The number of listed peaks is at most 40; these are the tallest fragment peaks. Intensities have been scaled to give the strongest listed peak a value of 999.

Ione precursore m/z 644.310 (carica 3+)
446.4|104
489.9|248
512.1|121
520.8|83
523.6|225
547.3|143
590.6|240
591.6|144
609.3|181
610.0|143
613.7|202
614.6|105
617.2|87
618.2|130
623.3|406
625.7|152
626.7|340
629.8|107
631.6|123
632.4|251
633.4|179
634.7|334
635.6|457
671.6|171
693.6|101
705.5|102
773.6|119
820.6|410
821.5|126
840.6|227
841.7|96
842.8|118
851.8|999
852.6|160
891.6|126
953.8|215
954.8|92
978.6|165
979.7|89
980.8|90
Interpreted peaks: 590.6 y5; 705.5 y6 +D; 820.6 y7 +D; 891.6 y8 +A; 446.4 y8++; 978.6 y9 +S; 489.9 y9++; 840.6 b8; 953.8 b9 +I; 671.6 b13++; 773.6 b15++ +GM(+15.99); 851.8 b16++ +R; 842.8 b16-H2O++; 821.5 y7 iso1; 841.7 b8 iso1; 954.8 b9 iso1; 979.7 y9 iso1
Top candidate: TGEEKPVVISADDGM(+15.99)RPN
How sure: 0.99
Theoretical neutral mass: 1929.9102 Da
Share of listed intensity explained: 46%
Cleavages seen: 8 of 17
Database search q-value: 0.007
Order taken from the database: T1-V8, G14-M15, P17-N18

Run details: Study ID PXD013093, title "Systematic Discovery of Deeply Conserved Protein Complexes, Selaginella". Material from Selaginella moellendorffii was analysed. Sample conditions: run type: fraction series; material: green tissue; extract: native protein extract, size exclusion chromatography; fraction: SEC fraction 20. The digesting enzyme was trypsin. The measurements were made on Orbitrap Fusion Lumos. MS2 resolution: low (0.5 m/z tolerance).